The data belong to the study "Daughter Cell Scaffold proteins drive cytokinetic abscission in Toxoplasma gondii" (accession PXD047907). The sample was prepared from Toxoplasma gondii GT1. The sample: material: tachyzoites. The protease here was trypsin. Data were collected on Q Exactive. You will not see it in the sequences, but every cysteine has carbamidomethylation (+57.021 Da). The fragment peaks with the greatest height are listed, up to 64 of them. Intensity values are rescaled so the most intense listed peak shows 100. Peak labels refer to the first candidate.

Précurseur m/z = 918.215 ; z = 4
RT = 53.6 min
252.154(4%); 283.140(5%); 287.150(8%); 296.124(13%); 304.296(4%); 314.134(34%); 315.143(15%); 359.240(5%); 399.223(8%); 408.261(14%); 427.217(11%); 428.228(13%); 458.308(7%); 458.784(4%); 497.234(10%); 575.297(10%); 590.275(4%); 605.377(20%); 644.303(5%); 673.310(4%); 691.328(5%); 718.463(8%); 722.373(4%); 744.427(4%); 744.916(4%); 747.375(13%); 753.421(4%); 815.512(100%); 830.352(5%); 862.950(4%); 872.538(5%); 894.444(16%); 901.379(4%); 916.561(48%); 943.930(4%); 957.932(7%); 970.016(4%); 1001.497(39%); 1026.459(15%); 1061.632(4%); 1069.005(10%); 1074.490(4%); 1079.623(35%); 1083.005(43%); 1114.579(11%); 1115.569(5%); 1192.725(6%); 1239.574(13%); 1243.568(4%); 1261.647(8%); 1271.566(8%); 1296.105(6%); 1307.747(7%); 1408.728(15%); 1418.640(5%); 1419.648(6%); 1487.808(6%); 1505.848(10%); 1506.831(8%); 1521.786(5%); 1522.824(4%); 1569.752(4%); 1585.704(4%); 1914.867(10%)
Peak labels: 815.512 [y(7)], 916.561 [y(8)], 1083.005 [b(19)^2], 1079.623 [y(9)], 314.134 [internal PTD], 605.377 [y(5)], 894.444 [b(8)], 1026.459 [b(18)^2], 408.261 [y(7)^2], 1239.574 [b(22)^2], 747.375 [b(7)], 296.124 [internal PTD-H2O], 427.217 [internal IPTD], 1505.848 [y(13)], 497.234 [internal PANVD], 718.463 [y(6)], 458.308 [y(4)], 1307.747 [y(11)], 1192.725 [y(10)], 1419.648 [b(25)-NH3^2], 1296.105 [b(23)^2], 1487.808 [y(13)-H2O], 283.140 [internal PAN], 359.240 [y(3)], 644.303 [internal PANVDF], 691.328 [internal PTDLYT], 458.784 [y(8)^2], 753.421 [y(13)^2], 744.427 [y(13)-H2O^2], 1074.490 [b(19)-NH3^2], 744.916 [y(13)-NH3^2], 1569.752 [b(14)]
Proposed peptide: HLPANVDFPCALAYHQCGIPTDLYTPLFVLAR
Est. probability: 0.90
Lower-ranked matches: none
Mods: only the fixed ones
Molecular formula: C169H253N43O45S2
Theoretical neutral mass: 3668.8272 Da
Cleavages seen: 14 of 31
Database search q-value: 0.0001
Neutral mass: 3668.831 Da